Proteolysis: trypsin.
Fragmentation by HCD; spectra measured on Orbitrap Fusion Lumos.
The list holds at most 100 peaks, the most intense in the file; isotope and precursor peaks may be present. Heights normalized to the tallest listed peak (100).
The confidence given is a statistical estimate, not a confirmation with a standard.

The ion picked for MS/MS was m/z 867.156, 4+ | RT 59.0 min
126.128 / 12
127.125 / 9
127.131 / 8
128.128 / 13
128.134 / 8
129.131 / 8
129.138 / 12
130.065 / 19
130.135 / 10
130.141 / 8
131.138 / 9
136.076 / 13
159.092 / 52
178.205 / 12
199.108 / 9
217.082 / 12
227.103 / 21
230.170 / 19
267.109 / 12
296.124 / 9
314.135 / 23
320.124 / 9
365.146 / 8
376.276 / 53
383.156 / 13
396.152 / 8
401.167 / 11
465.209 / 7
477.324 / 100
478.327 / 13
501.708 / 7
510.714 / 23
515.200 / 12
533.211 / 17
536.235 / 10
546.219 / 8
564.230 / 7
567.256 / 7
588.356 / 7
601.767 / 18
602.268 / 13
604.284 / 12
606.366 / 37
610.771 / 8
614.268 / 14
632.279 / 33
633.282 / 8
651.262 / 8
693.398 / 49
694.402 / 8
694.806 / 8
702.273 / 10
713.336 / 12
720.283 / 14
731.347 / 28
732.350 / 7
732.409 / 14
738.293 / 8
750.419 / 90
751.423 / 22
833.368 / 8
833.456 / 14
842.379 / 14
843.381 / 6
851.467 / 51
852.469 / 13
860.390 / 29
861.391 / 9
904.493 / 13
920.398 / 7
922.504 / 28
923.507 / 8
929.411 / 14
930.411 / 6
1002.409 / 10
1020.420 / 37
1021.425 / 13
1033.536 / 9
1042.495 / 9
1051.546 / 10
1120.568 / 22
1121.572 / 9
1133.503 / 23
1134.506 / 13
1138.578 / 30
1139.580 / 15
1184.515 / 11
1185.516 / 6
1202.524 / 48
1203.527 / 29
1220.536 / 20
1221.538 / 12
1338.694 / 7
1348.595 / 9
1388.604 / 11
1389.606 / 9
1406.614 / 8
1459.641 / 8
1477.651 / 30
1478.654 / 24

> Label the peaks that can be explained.
376.276 is y1 +K(tmt), 477.324 is y2 +T, 606.366 is y3 +E, 693.398 is y4 +S, 750.419 is y5 +G, 851.467 is y6 +T, 922.504 is y7 +A, 1051.546 is y8 +E, 1138.578 is y9 +S, 1338.694 is y11 +SI, 267.109 is b2 +EH, 396.152 is b3 +E, 533.211 is b4 +H, 632.279 is b5 +V, 731.347 is b6 +V, 860.390 is b7 +E, 1020.420 is b8 +C(cam), 510.714 is b8(2+), 1133.503 is b9 +I, 567.256 is b9(2+), 1220.536 is b10 +S, 610.771 is b10(2+), 1406.614 is b11 +W, 1477.651 is b12 +A, 588.356 is y3-18, 732.409 is y5-18, 833.456 is y6-18, 904.493 is y7-18, 1033.536 is y8-18, 1120.568 is y9-18, 515.200 is b4-18, 614.268 is b5-18, 713.336 is b6-18, 842.379 is b7-18, 1002.409 is b8-18, 501.708 is b8-18(2+), 1202.524 is b10-18, 601.767 is b10-18(2+), 1388.604 is b11-18, 694.806 is b11-18(2+), 1459.641 is b12-18, 604.284 is a5, 199.108 is internal-PE-28, 217.082 is internal-ES, 227.103 is internal-PE, 296.124 is internal-PES-18, 314.135 is internal-PES, 401.167 is internal-PESS, 564.230 is internal-PESSY, 651.262 is internal-PESSYS, 136.076 is immonium Y, 159.092 is immonium W, 230.170 is cleaved tag, 126.128 is reporter, 127.125 is reporter, 127.131 is reporter, 128.128 is reporter, 128.134 is reporter, 129.131 is reporter, 129.138 is reporter, 130.135 is reporter, 130.141 is reporter, 131.138 is reporter, 478.327 is y2+i, 602.268 is b10-18(2+)+i, 633.282 is b5+i, 694.402 is y4+i, 732.350 is b6+i, 751.423 is y5+i, 843.381 is b7-18+i, 852.469 is y6+i, 861.391 is b7+i, 923.507 is y7+i, 1021.425 is b8+i, 1121.572 is y9-18+i, 1134.506 is b9+i, 1139.580 is y9+i, 1203.527 is b10-18+i, 1221.538 is b10+i, 1389.606 is b11-18+i, 1478.654 is b12+i

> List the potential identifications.
1. EHEHVVEC(cam)ISWAPESSYSSISEATGSETK(tmt) (confidence 0.99)

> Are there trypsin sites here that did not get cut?
No missed sites.

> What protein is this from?
Platelet-activating factor acetylhydrolase IB subunit beta (Pafah1b1, P63005), residues 274 to 302.